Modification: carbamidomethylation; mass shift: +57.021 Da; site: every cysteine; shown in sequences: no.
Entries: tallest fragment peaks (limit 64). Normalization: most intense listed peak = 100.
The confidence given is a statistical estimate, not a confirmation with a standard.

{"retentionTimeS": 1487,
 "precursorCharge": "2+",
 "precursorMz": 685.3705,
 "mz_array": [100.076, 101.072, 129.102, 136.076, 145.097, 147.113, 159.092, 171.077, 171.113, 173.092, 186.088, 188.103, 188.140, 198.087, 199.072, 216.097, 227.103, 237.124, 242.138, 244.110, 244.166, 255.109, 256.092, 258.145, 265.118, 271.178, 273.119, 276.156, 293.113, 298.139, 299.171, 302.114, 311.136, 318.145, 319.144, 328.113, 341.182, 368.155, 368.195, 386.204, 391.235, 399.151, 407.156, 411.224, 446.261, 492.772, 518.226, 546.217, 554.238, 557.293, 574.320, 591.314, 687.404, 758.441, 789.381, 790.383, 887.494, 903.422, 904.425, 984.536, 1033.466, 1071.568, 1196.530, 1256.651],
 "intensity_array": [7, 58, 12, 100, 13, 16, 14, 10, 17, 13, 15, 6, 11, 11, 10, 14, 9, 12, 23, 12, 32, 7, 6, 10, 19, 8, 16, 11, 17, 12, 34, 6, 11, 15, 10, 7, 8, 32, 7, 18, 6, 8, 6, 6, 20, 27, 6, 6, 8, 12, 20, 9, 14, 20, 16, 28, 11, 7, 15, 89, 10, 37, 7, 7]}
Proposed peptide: LGQSPEAIQGIEK
Probability: 99%
Modified residues: none
Intensity explained: 46%
Cleavages seen: 10 of 12
Observed mass: 1368.726 Da
Order not shown by the fragments: P5-E6, G10-I11
Identified fragments:
- y9, 984.536
- Q immonium, 101.072
- y10, 1071.568
- b3, 299.171
- y9++, 492.772
- y7, 758.441
- y4, 446.261
- y5, 574.320
- b4, 386.204
- b2, 171.113
- y1, 147.113
- int. GQS, 273.119
- y6, 687.404
- y1-H2O, 129.102
- int. PEA, 298.139
- y5-NH3, 557.293
- y2, 276.156
- y2-H2O, 258.145
- y11-H2O++, 591.314
- a3, 271.178
- int. GQS-H2O, 255.109
- y12, 1256.651
- b4-H2O, 368.195
- int. PEAI, 411.224

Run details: The sample under study is from Myxococcus xanthus DK 1622. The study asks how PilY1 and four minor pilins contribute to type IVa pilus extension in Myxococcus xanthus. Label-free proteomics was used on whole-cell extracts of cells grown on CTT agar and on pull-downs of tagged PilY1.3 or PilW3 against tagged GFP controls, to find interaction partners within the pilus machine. Experimental condition: strain: DK1622 derivative. The digesting enzyme was trypsin. Instrument for these spectra: Q Exactive.